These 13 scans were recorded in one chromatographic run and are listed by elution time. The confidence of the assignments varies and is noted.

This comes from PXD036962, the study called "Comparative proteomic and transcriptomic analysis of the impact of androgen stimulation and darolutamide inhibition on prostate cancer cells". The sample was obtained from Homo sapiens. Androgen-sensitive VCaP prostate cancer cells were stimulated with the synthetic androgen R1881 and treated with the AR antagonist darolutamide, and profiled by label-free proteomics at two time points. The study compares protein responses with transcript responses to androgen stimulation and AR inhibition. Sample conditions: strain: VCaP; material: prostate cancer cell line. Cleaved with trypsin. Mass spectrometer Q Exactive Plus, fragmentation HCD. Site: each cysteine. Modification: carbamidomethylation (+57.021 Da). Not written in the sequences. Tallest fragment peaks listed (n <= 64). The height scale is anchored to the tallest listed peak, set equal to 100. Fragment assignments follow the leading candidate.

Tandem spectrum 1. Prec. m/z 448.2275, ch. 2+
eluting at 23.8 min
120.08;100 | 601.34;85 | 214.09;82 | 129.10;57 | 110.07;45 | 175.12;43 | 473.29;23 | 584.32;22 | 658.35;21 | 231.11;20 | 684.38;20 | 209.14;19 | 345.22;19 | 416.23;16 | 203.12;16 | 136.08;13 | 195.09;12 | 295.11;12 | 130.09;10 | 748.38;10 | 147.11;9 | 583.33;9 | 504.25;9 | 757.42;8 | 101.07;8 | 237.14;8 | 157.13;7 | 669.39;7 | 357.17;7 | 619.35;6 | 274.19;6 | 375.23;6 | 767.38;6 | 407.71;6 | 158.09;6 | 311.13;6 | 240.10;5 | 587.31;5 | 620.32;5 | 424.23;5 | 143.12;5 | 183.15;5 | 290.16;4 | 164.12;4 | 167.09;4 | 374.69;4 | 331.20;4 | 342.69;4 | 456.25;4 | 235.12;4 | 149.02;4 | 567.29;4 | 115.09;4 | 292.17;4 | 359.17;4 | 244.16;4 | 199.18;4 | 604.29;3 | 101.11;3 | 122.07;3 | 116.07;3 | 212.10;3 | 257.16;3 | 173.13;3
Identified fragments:
175.12	y1 +R
274.19	y2 +V
345.22	y3 +A
473.29	y4 +Q
601.34	y5 +Q
748.38	y6 +M(+15.99)
374.69	y6++
295.11	b2 +FM(+15.99)
158.09	y1-NH3
257.16	y2-NH3
456.25	y4-NH3
584.32	y5-NH3
684.38	y6-CH4SO
342.69	y6-CH4SO++
231.11	b2-CH4SO
359.17	b3-CH4SO
416.23	precursor-CH4SO++
101.07	immonium Q
120.08	immonium F
Leading candidate: FM(+15.99)QQAVR - 99%

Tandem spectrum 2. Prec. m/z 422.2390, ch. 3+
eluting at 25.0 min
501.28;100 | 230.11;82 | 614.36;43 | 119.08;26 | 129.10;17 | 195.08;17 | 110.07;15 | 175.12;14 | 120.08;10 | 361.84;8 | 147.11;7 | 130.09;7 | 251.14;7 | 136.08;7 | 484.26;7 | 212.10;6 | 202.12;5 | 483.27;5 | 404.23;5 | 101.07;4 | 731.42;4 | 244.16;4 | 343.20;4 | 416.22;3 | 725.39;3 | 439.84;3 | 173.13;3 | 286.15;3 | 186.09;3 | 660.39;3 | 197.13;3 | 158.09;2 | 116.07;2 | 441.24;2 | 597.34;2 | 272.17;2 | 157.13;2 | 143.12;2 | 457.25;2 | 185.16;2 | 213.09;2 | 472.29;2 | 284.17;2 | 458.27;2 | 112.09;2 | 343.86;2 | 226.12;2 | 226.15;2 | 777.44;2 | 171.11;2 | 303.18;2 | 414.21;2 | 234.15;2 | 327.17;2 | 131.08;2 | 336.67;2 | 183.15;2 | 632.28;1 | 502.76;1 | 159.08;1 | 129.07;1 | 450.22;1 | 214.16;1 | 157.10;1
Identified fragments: no ion series assigned
Leading candidate: not identified

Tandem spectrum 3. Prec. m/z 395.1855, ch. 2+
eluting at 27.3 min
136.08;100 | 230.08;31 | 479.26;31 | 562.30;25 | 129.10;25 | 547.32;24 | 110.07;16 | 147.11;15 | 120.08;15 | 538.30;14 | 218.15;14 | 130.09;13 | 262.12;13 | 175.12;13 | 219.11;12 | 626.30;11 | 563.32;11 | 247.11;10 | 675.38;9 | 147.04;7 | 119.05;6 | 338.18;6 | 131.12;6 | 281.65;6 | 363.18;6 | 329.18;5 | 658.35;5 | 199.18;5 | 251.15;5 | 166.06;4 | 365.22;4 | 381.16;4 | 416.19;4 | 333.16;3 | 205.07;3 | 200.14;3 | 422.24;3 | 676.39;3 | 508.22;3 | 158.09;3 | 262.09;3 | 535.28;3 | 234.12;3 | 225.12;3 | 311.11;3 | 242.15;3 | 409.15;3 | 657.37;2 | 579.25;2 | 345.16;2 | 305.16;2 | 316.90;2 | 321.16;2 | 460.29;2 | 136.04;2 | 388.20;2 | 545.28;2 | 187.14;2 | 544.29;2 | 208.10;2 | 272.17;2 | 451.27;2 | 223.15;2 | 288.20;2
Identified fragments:
147.11	y1 +K
218.15	y2 +A
365.22	y3 +F
422.24	y4 +G
479.26	y5 +G
626.30	y6 +M(+15.99)
311.11	b2 +YM(+15.99)
129.10	y1-H2O
130.09	y1-NH3
200.14	y2-H2O
562.30	y6-CH4SO
247.11	b2-CH4SO
508.22	b5-CH4SO
579.25	b6-CH4SO
363.18	precursor-CH4SO++
262.09	internal M(+15.99)GG
262.12	internal GGF
333.16	internal GGFA
409.15	internal M(+15.99)GGF
120.08	immonium F
136.08	immonium Y
Leading candidate: YM(+15.99)GGFAK - 99%
Looks chimeric with: IQSTALR, 2+, precursor 394.74. Ions: y1 175.12, b2 242.15, y2 288.20, b3 329.18, y4 460.29, y5 547.32, y6 675.38

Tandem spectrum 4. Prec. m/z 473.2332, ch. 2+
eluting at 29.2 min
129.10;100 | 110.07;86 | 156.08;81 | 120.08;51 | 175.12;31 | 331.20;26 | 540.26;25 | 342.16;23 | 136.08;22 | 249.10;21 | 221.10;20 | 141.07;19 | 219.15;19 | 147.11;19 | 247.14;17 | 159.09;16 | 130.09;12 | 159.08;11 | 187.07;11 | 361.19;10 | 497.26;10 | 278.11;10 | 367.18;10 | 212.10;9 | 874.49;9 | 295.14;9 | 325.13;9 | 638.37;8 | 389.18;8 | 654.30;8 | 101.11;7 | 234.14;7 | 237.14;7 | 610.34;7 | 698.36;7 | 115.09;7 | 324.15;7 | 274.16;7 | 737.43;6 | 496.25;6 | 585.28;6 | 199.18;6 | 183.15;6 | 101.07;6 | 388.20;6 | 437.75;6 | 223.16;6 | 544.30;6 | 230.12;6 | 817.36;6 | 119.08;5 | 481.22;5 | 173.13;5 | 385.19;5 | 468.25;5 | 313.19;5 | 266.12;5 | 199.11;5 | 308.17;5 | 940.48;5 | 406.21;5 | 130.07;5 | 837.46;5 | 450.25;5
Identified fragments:
147.11	y1 +K
585.28	y4 +QM(+15.99)Y
817.36	y6 +MT
361.19	b3 +KMT
129.10	y1-H2O
130.09	y1-NH3
101.11	a1
101.07	immonium Q
136.08	immonium Y
Leading candidate: KMTQM(+15.99)YK - 90%

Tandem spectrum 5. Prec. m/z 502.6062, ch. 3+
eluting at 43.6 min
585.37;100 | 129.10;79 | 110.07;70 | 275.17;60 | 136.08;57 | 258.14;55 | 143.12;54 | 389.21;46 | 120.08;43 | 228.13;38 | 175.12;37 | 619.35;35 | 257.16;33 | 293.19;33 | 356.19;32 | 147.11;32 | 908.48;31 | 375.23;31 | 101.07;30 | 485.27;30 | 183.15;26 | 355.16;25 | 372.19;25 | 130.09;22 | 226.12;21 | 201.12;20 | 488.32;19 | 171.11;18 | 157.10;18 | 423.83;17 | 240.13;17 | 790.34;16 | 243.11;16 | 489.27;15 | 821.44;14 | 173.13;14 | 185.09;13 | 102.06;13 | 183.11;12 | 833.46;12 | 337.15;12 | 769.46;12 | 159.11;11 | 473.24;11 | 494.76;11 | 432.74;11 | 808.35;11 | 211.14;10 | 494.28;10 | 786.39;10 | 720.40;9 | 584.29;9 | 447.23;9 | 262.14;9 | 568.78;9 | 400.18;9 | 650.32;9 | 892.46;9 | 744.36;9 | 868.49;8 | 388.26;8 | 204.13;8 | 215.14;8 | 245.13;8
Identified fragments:
175.12	y1 +R
375.23	y3 +TV
488.32	y4 +I
585.37	y5 +P
293.19	y5++
258.14	b2 +KE
808.35	b8
257.16	y2-NH3
240.13	b2-H2O
790.34	b8-H2O
102.06	immonium E
Leading candidate: KESM(+15.99)ATGSIPITVR - 90%

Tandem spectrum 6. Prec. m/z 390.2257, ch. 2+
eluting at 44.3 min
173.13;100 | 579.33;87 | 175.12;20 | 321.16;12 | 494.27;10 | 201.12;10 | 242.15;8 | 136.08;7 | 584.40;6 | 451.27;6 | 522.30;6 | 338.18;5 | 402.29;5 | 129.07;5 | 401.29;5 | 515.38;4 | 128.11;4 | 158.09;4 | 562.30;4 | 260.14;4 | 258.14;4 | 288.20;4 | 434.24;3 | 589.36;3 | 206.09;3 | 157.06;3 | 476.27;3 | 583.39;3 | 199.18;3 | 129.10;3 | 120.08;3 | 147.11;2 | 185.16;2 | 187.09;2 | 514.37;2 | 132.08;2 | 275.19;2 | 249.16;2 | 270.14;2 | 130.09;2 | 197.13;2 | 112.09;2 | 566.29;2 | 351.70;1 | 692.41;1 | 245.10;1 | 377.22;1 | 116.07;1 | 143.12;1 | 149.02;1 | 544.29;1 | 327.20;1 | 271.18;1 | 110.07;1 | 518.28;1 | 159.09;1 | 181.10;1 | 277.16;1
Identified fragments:
175.12	y1 +R
338.18	y2 +Y
451.27	y3 +L
522.30	y4 +A
579.33	y5 +G
692.41	y6 +L
201.12	b2 +SL
258.14	b3 +G
158.09	y1-NH3
321.16	y2-NH3
434.24	y3-NH3
562.30	y5-NH3
173.13	a2
129.07	internal GA
242.15	internal LGA
249.16	internal LY-CO
277.16	internal LY
112.09	immonium R-NH3
136.08	immonium Y
Leading candidate: SLGALYR - 99%

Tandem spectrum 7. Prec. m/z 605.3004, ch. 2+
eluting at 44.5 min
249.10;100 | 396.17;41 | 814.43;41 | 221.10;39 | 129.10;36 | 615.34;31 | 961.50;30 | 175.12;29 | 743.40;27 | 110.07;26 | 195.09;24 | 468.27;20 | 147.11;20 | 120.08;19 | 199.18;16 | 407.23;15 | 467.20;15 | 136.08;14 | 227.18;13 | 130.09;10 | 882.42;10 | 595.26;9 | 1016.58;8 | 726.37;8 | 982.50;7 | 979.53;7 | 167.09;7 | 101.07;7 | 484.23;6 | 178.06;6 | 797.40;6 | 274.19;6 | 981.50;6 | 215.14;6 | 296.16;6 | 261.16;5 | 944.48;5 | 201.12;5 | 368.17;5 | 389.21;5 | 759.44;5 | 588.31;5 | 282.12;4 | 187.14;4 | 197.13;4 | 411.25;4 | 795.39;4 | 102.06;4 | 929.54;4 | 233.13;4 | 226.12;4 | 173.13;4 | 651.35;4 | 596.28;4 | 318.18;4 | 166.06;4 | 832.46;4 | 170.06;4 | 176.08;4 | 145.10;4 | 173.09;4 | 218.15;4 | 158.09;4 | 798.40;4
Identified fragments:
175.12	y1 +R
274.19	y2 +V
389.21	y3 +D
814.43	y7
961.50	y8 +F
396.17	b3 +TM(+15.99)F
158.09	y1-NH3
797.40	y7-NH3
944.48	y8-NH3
368.17	a3
596.28	precursor-H2O++
120.08	immonium F
Leading candidate: TM(+15.99)FPNLTDVR - 55%

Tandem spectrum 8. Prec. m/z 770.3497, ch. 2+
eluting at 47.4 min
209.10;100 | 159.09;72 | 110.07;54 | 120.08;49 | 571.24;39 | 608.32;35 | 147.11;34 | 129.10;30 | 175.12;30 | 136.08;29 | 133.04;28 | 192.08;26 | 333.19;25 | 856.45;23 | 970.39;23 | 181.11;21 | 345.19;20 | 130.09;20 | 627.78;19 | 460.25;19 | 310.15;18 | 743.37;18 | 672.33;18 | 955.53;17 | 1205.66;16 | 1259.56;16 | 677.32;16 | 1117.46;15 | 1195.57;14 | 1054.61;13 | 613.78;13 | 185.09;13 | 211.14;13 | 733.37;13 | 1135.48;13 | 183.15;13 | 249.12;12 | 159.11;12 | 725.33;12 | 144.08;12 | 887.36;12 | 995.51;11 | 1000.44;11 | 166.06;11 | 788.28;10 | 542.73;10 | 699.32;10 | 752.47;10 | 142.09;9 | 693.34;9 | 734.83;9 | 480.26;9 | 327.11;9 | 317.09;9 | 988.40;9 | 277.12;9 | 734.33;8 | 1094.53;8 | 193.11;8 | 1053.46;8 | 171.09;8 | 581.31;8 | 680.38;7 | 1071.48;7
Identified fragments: no ion series assigned
Leading candidate: no reliable match

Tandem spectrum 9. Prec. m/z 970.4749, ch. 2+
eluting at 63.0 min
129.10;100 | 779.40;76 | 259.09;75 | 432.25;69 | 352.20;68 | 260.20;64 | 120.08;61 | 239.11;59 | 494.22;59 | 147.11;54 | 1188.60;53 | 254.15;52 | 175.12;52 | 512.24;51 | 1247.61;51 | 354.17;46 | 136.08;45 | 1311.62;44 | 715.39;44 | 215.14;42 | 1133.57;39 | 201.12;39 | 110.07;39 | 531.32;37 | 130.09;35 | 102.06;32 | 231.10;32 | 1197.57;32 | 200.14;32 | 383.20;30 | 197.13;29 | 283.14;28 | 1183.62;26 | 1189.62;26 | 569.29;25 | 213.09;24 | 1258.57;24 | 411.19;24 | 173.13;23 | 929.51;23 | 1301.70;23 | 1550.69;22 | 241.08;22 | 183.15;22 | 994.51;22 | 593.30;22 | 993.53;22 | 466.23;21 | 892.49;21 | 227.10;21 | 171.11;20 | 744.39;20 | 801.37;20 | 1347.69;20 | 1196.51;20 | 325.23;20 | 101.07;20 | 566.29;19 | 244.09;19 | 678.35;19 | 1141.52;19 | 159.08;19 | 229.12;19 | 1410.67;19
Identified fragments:
147.11	y1 +K
260.20	y2 +L
432.25	y4 +GD
531.32	y5 +V
678.35	y6 +M(+15.99)
779.40	y7 +T
892.49	y8 +I
993.53	y9 +T
1197.57	y11 +GM(+15.99)
1311.62	y12 +N
1410.67	y13 +V
259.09	b2 +EE
129.10	y1-H2O
130.09	y1-NH3
715.39	y7-CH4SO
241.08	b2-H2O
354.17	b3-H2O
411.19	b4-H2O
512.24	b5-H2O
102.06	a1
231.10	a2
Leading candidate: EELGTVNGM(+15.99)TITM(+15.99)VGDLK - 99%

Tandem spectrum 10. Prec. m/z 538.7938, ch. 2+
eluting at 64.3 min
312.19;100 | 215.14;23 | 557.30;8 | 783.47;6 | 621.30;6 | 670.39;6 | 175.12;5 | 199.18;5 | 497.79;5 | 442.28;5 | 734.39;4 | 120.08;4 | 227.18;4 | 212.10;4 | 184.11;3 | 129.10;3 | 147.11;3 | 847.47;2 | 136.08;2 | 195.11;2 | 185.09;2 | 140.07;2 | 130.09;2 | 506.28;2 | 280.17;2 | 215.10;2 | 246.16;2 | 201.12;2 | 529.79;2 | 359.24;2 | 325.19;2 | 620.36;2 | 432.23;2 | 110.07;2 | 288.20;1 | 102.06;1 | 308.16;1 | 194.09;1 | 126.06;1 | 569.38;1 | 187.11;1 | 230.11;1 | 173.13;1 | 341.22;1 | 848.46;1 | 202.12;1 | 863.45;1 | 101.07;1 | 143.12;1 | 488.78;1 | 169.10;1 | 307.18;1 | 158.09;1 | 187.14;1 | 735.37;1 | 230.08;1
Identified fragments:
175.12	y1 +R
246.16	y2 +A
359.24	y3 +I
506.28	y4 +M(+15.99)
621.30	y5 +D
734.39	y6 +L
847.47	y7 +L
230.11	b2 +QT
158.09	y1-NH3
442.28	y4-CH4SO
557.30	y5-CH4SO
670.39	y6-CH4SO
783.47	y7-CH4SO
212.10	b2-H2O
325.19	b3-H2O
101.07	a1
202.12	a2
529.79	precursor-H2O++
Leading candidate: QTLLDM(+15.99)IAR - 90%

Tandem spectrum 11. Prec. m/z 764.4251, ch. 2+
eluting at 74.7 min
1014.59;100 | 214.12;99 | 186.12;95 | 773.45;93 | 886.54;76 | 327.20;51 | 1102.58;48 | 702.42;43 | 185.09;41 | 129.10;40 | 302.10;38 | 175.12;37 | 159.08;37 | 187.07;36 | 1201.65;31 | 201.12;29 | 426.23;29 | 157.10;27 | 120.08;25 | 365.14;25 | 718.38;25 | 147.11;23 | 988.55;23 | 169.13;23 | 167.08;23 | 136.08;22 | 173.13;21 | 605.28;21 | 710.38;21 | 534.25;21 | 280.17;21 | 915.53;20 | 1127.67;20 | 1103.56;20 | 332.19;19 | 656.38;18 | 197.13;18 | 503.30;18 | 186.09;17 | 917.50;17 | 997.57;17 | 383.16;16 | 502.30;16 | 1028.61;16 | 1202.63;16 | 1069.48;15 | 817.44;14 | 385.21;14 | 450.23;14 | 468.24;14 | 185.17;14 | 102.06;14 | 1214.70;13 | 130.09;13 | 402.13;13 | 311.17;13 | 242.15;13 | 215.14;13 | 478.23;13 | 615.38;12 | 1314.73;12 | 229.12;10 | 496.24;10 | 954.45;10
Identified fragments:
175.12	y1 +R
502.30	y4 +EVV
615.38	y5 +L
702.42	y6 +S
773.45	y7 +A
886.54	y8 +L
1014.59	y9 +Q
1127.67	y10 +I
1214.70	y11 +S
656.38	y12++ +P
997.57	y9-NH3
383.16	b4-H2O
496.24	b5-H2O
102.06	a1
385.21	internal SPSI
426.23	internal PSIQ
Leading candidate: ESPSIQLASLEVVR - 99%

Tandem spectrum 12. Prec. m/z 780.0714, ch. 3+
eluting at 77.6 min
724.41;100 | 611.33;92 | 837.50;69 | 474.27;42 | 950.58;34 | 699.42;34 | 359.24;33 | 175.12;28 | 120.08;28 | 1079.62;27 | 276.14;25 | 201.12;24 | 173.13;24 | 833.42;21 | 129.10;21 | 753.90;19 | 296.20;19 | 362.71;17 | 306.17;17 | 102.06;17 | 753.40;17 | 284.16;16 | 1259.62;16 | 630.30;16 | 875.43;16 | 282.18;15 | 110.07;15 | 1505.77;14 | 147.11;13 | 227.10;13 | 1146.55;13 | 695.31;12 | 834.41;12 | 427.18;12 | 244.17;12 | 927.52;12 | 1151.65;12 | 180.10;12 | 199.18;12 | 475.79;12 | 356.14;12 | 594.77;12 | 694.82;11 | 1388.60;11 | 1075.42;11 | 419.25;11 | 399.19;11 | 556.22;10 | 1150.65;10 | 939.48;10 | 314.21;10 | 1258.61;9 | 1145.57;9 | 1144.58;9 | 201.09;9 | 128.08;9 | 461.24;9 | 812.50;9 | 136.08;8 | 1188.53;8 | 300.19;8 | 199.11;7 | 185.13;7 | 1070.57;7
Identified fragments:
175.12	y1 +R
359.24	y3 +AL
474.27	y4 +D
611.33	y5 +H
306.17	y5++
724.41	y6 +L
362.71	y6++
837.50	y7 +I
419.25	y7++
950.58	y8 +L
475.79	y8++
1079.62	y9 +E
1150.65	y10 +A
753.40	y13++ +PEE
875.43	y15++ +DE
939.48	y16++ +K
201.12	b2 +LS
314.21	b3 +I
461.24	b4 +M(+15.99)
594.77	b10++
630.30	b11++ +A
694.82	b12++ +E
296.20	b3-H2O
173.13	a2
185.13	internal AL
199.11	internal EP-CO
201.09	internal EA
227.10	internal EP
276.14	internal M(+15.99)K
356.14	internal EPE
427.18	internal PEEA
556.22	internal PEEAE
102.06	immonium E
110.07	immonium H
695.31	b12++ M+1
753.90	y13++ M+1
1151.65	y10 M+1
Leading candidate: LSIM(+15.99)KDEPEEAELILHDALR - 99%

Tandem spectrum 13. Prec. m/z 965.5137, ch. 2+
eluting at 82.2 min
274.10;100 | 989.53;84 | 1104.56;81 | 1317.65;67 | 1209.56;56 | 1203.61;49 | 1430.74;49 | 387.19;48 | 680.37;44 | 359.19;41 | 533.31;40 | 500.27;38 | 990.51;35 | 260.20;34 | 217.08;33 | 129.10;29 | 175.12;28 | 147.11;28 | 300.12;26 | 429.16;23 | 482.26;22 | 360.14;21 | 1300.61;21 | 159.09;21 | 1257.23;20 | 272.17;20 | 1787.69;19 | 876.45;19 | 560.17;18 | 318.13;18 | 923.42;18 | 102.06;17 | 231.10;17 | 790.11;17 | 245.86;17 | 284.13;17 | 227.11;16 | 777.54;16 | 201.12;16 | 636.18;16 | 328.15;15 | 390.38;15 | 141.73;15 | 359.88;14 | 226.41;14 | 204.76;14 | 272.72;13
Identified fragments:
175.12	y1 +R
989.53	y9
1104.56	y10 +D
1203.61	y11 +V
1317.65	y12 +N
1430.74	y13 +L
274.10	b3 +TGD
387.19	b4 +I
500.27	b5 +L
482.26	b5-H2O
359.19	a4
231.10	internal TE
102.06	immonium E
Leading candidate: TGDILLNVDGVELTEVSR - 90%